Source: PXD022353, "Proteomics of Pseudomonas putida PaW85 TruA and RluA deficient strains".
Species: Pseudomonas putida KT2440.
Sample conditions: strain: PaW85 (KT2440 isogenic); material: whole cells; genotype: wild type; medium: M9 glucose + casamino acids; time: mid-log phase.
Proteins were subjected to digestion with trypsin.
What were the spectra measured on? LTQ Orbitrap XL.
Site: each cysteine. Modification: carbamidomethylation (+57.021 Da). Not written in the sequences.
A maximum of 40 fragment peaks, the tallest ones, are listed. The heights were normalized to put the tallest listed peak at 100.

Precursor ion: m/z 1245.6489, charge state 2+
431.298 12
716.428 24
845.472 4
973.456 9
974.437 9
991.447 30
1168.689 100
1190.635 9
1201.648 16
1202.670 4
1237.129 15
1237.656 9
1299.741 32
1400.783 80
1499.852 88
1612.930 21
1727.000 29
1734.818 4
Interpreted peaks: 431.298 -> y4, 716.428 -> y7, 845.472 -> y8, 991.447 -> b9, 1168.689 -> y11, 1237.129 -> p-NH3²⁺, 1299.741 -> y12, 1400.783 -> y13, 1499.852 -> y14, 1612.930 -> y15
Likeliest peptide: SYGQEAQNIVTMPLLEGLDGVKK, fairly high, 90%
Mods: none
Chemical formula: C109H180N28O36S
Calculated mass: 2489.2836 Da
Precursor error: -0.1 ppm
Backbone bonds with an ion: 8 of 22
Species: Pseudomonas putida